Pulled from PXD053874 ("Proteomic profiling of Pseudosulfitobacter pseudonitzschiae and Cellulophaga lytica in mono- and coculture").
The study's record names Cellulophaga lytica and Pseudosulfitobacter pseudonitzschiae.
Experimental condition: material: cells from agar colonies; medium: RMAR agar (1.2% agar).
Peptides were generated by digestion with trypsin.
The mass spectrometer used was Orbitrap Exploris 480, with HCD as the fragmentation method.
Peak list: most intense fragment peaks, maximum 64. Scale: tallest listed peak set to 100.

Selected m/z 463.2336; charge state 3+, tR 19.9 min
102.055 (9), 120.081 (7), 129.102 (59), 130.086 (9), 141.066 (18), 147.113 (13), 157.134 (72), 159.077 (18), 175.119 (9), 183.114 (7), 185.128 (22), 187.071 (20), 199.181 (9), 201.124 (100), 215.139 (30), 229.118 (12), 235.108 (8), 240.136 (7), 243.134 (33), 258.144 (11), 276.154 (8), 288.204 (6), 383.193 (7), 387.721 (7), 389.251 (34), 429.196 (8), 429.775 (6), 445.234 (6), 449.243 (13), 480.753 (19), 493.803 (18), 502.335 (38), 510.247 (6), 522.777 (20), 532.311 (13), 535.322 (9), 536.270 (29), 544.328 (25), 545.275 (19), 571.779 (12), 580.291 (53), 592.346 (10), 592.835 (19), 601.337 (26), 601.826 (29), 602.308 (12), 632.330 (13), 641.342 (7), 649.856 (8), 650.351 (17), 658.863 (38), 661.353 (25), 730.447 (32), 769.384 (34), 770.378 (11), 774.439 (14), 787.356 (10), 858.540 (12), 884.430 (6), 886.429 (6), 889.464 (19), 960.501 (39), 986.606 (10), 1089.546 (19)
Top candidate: DLDFKHNLEEK [confident]
Monoisotopic mass: 1386.6779 Da
Mass error: +0.7 ppm
Explained intensity: 30%
Bond coverage: 7 of 10
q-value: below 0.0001
Source protein: Chromosome segregation protein (Celly_2408, F0RHF9)
Location: 268-278
Neutral mass: 1386.679 Da
Order taken from the database: D1-L2, N7-E9
Ions assigned: 201.124 a2 | 129.102 y1-H2O | 580.291 y9^2 | 769.384 y6 | 522.777 y8^2 | 147.113 y1 | 449.243 y7^2 | 632.330 y5 | 571.779 y9-NH3^2 | 229.118 b2 | 258.144 y2-H2O | 102.055 imm. E | 130.086 y1-NH3 | 276.154 y2 | 120.081 imm. F
Apparently also in the isolation window: ALIEADIEEQKK (3+, m/z 462.92): 185.128 b2 | 532.311 y4 | 661.353 y5 | 774.439 y6 | 889.464 y7 | 960.501 y8 | 1089.546 y9